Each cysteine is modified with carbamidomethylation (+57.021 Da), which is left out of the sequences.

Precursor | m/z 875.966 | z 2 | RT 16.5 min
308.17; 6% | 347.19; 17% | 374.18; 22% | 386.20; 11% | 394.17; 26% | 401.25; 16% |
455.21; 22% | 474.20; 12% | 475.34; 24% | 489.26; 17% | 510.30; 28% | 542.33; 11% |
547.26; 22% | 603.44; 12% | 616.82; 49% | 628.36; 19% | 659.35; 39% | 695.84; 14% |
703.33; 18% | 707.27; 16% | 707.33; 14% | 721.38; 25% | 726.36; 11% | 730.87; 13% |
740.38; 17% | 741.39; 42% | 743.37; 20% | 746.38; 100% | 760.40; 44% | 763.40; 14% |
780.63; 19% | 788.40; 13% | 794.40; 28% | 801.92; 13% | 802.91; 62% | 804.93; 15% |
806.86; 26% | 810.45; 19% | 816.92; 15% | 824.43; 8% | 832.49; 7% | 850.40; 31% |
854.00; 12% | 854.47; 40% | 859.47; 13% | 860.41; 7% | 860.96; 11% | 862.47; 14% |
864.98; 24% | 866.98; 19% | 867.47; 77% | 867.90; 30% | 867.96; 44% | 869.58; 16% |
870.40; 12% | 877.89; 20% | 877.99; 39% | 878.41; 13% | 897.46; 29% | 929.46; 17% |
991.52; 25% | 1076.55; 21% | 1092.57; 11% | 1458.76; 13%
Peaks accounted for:
y7	741.39
y8	854.47
y9	991.52
y10	1092.57
y14²⁺	746.38
y15²⁺	810.45
b3	374.18
b6	659.35
b7	760.40
b8	897.46
b15²⁺	802.91
y15-NH3²⁺	801.92
b7-NH3	743.37
b13-H2O	1458.76
b15-NH3²⁺	794.40
p-H2O²⁺	866.98
p-NH3²⁺	867.47
Best hit: MKNTALTHIHESLGAK (prob. 99%)
Modifications: none; Chemical formula: C75H127N23O23S; Calculated monoisotopic mass: 1749.9196 Da; Explained intensity: 41%; Bonds covered: 8 of 15; Residues the ladder does not order: T4-L6, H10-A15

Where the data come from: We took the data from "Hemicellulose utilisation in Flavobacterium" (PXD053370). Source species: Flavobacterium sp. F52. The sample: strain: DSM2064 (UW101); material: whole cells; medium: minimal A medium with glucose. The peptides result from digestion with trypsin. Acquired on Orbitrap Fusion.